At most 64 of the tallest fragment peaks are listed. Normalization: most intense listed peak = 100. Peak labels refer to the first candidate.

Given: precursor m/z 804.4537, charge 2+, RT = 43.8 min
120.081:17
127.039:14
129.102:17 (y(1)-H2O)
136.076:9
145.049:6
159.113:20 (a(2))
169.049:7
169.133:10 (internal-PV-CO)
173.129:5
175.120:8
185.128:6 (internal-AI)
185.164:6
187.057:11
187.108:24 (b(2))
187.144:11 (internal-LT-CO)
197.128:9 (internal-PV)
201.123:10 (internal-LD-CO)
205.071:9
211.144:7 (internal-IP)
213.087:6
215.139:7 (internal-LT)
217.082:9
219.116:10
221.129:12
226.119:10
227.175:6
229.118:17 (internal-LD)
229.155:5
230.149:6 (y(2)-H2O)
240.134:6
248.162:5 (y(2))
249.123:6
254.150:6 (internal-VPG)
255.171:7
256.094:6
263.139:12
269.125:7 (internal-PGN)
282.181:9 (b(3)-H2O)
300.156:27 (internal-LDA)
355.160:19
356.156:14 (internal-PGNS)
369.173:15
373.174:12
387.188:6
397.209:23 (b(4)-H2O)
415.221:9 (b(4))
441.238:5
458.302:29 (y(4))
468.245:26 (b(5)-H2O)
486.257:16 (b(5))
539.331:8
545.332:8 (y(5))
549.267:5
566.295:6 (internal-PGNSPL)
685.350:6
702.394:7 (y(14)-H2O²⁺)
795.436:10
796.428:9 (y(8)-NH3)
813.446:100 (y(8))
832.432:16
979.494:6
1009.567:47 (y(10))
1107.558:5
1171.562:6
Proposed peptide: SVLDAIPVPGNSPLTK, secure
Modified residues: none
Chemical formula: C72H122N18O23
Intensity explained: 62%
Bond coverage: 8 of 15
From protein: ATP synthase subunit 4 (AA0117_g3212, A0A177DAD0)
Position in protein: 48-63
Peptide ends: one end was not made by the enzyme
Order not shown by the fragments: S1-V2, L3-D4, P7-V8, P9-N11, P13-L14, T15-K16

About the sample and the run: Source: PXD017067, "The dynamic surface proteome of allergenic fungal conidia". The digesting enzyme was trypsin. Mass spectrometer used: Q Exactive.